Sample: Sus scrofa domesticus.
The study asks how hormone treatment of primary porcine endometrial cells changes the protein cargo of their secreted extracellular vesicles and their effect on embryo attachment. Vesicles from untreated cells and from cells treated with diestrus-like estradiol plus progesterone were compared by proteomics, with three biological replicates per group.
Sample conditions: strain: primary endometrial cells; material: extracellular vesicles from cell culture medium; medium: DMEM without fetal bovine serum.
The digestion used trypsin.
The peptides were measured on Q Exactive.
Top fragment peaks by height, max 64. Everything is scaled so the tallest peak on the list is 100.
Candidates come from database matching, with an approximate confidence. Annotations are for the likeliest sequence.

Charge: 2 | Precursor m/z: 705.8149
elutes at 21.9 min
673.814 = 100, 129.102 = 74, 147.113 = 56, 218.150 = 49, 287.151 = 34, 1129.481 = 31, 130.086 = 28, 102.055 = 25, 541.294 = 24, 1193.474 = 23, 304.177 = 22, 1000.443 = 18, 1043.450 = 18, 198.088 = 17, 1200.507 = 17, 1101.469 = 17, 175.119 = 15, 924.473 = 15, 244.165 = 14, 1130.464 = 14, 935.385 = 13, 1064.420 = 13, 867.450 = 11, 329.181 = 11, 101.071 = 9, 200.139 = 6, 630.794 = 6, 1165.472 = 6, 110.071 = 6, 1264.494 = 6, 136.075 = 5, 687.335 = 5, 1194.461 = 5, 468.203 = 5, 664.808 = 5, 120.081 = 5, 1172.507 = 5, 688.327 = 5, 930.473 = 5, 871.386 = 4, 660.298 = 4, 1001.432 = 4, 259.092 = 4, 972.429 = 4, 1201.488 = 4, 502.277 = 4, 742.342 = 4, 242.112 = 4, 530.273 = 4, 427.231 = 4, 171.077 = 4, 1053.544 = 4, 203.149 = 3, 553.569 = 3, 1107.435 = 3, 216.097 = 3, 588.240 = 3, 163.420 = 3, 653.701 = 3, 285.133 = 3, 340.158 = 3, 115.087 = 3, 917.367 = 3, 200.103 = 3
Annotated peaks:
147.113	y1
218.150	y2
1107.435	y9
304.177	b2
530.273	b4
935.385	b7
468.203	b7 2+
1064.420	b8
1193.474	b9
1264.494	b10
129.102	y1-H2O
130.086	y1-NH3
200.139	y2-H2O
329.181	y3-H2O
588.240	y5-NH3
1043.450	y9-CH4SO
287.151	b2-NH3
917.367	b7-H2O
1129.481	b9-CH4SO
1200.507	b10-CH4SO
502.277	a4
673.814	precursor-CH4SO 2+
102.055	imm E
120.081	imm F
Proposed peptides:
1. FRPEM[Oxidation]EEEEAK (high)
Mods: oxidation on M5
Elemental formula: C59H91N15O23S
Calculated mass: 1409.6133 Da
Intensity explained: 66%
Backbone bonds with an ion: 6 of 10
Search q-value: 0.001
Protein match: Proteasome subunit beta type-7 (PSMB7, A1XQU1)
Position in protein: 185-195
Species: Sus scrofa
Neutral mass: 1409.615 Da
Order taken from the database: F1-R2, P3-E4, M5-E7